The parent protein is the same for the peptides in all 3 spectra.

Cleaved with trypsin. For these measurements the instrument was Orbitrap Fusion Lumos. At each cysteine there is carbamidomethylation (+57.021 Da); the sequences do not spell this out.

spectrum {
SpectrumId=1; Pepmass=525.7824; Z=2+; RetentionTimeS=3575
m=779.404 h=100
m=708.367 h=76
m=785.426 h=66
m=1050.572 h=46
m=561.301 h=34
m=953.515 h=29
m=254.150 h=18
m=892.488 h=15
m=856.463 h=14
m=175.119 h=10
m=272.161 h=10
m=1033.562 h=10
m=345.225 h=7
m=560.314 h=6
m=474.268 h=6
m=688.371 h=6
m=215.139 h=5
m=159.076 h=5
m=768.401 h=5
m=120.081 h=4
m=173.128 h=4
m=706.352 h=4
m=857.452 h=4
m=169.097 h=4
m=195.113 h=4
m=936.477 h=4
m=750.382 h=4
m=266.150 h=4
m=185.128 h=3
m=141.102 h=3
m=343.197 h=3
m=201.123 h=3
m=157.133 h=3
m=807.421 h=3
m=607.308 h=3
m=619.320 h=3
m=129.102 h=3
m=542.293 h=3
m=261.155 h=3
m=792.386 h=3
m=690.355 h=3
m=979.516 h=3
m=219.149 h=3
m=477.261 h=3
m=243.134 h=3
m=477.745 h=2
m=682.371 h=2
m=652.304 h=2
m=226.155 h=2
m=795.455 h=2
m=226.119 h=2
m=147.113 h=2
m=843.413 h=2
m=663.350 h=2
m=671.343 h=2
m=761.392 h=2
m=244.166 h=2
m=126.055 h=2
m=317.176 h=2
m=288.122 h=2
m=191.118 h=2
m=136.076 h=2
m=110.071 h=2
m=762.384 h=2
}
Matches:
- ASIAFSEAVR [0.99]
Peaks accounted for: 120.08 immonium F, 157.13 IA-CO internal, 159.08 b_2, 173.13 SI-CO internal, 175.12 y_1, 185.13 IA internal, 201.12 SI internal, 244.17 a_3, 254.15 b_3-H2O, 272.16 b_3, 343.20 b_4, 345.23 y_3, 474.27 y_4, 561.30 y_5, 690.36 y_6-H2O, 708.37 y_6, 761.39 y_7-H2O, 762.38 y_7-NH3, 779.40 y_7, 892.49 y_8, 979.52 y_9

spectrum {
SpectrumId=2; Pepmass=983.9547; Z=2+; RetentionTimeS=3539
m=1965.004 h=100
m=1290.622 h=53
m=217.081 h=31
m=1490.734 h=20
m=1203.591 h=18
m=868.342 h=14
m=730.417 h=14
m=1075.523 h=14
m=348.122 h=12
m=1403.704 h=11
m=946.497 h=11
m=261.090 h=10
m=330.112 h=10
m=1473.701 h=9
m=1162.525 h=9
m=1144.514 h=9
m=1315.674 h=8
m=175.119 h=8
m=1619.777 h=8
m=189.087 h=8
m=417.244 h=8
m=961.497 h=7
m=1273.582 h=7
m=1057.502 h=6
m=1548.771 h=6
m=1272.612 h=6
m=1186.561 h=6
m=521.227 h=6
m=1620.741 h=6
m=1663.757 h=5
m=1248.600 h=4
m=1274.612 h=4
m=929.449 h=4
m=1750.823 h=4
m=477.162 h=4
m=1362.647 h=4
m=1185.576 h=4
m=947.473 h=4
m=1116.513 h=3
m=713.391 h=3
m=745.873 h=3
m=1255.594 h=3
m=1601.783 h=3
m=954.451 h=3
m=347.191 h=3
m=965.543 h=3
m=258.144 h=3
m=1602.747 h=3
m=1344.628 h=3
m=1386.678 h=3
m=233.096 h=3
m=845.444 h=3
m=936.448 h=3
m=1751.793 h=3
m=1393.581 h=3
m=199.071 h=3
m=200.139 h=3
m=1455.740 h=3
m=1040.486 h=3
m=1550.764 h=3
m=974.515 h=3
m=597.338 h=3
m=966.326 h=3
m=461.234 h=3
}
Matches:
- SEMESLSQETDRLNAEK [0.99]
Peaks accounted for: 189.09 a_2, 199.07 b_2-H2O, 217.08 b_2, 233.10 EM-CO internal, 258.14 y_2-H2O, 261.09 EM internal, 330.11 b_3-H2O, 347.19 y_3, 348.12 b_3, 461.23 y_4, 477.16 b_4, 713.39 y_6-NH3, 730.42 y_6, 745.87 y_13++, 845.44 y_7, 946.50 y_8, 1075.52 y_9, 1185.58 y_10-H2O, 1186.56 y_10-NH3, 1203.59 y_10, 1272.61 y_11-H2O, 1290.62 y_11, 1386.68 y_12-NH3, 1393.58 b_12, 1403.70 y_12, 1473.70 y_13-NH3, 1490.73 y_13, 1601.78 y_14-H2O, 1602.75 y_14-NH3, 1619.78 y_14, 1750.82 y_15

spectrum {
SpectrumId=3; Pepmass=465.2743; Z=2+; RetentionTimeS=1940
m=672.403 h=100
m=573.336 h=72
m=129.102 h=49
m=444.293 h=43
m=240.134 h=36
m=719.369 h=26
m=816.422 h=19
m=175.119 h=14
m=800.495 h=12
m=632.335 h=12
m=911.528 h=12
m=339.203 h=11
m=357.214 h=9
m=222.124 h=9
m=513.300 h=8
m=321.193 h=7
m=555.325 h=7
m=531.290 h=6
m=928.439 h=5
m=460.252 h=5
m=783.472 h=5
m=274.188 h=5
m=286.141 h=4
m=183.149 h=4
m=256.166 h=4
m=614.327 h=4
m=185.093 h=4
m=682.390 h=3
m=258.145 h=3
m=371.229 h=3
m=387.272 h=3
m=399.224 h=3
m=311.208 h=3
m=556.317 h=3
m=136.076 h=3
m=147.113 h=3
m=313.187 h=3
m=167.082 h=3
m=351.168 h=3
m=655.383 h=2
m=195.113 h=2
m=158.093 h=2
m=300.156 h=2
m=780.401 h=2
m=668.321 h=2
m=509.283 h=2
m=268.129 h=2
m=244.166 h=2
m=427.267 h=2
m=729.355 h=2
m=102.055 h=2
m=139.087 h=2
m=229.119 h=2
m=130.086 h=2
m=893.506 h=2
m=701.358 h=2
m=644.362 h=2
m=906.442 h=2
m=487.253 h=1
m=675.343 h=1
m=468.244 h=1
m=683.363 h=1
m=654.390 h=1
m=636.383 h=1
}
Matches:
- EKVEGIVR [0.99]
Peaks accounted for: 102.06 a_1, 158.09 y_1-NH3, 175.12 y_1, 229.12 VE internal, 240.13 b_2-H2O, 258.15 b_2, 268.13 VEG-H2O internal, 274.19 y_2, 286.14 VEG internal, 300.16 EGI internal, 339.20 b_3-H2O, 357.21 b_3, 387.27 y_3, 427.27 y_4-NH3, 444.29 y_4, 468.24 b_4-H2O, 555.33 y_5-H2O, 573.34 y_5, 654.39 y_6-H2O, 655.38 y_6-NH3, 672.40 y_6, 783.47 y_7-NH3, 800.50 y_7
Likely also present: IPSTASTPR, charge 2, m/z 465.26; its peaks: 399.22 b_4, 460.25 y_4, 531.29 y_5, 632.34 y_6, 719.37 y_7, 816.42 y_8

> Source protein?
Uncharacterized protein (g.16850, A0A1B6FCE2, Cuerna arida).

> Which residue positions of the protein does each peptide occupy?
SEMESLSQETDRLNAEK (45-61), EKVEGIVR (211-218), ASIAFSEAVR (265-274).

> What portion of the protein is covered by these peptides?
The sequence coverage is 35 of 315 residues, equal to 11%.